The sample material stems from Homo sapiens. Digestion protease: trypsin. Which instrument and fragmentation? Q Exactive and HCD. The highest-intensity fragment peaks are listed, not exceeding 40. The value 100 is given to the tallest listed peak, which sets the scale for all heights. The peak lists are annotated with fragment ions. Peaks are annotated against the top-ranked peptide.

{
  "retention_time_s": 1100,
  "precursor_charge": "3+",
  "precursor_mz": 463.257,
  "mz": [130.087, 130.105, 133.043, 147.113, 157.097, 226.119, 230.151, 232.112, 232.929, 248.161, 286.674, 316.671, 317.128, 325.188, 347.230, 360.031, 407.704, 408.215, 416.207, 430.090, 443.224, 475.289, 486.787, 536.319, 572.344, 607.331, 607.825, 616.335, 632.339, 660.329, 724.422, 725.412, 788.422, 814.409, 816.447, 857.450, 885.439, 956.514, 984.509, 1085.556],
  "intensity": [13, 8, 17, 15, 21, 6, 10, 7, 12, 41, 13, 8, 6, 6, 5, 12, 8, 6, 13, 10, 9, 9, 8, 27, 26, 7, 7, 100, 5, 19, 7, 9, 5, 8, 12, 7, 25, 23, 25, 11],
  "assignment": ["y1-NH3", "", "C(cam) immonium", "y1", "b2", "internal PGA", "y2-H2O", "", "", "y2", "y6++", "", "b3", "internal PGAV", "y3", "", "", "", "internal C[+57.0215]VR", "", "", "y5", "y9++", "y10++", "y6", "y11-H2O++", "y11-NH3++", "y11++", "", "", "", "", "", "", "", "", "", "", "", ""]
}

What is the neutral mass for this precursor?
Multiplying (m/z − 1.00728) by 3 gives a neutral mass of 1386.749 Da.

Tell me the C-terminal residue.
The residue is lysine (K).

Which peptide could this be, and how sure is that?
GVC[+57.0215]VRPFPGAVTK
Assignment confidence: 0.99

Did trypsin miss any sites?
There are none.

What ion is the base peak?
You are looking at y11++ at m/z 616.335, which corresponds to the last 11 residues (CVRPFPGAVTK), charge 2+.

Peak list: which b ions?
b2 and b3.